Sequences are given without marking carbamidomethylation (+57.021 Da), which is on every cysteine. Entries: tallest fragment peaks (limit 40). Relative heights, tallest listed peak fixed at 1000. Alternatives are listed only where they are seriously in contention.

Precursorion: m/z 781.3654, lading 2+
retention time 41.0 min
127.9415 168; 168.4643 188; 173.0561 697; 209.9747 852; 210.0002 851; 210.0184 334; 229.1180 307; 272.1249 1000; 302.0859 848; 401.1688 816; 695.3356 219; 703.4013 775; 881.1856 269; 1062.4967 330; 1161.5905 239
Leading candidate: (+43.01)-EVEVEDDPTETKK (toss-up, 40%)
Fragment matches: 173.0561 = b1 | 229.1180 = internal VE | 272.1249 = b2 | 401.1688 = b3 | 695.3356 = y12^2 | 703.4013 = y6 | 1062.4967 = y9

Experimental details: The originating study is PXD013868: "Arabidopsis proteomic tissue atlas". The sample was obtained from Arabidopsis thaliana. Conditions of this sample: strain: Columbia-0; genotype: wild type. Proteolysis was carried out with trypsin. MS instrument: Q Exactive HF | fragmentation: HCD.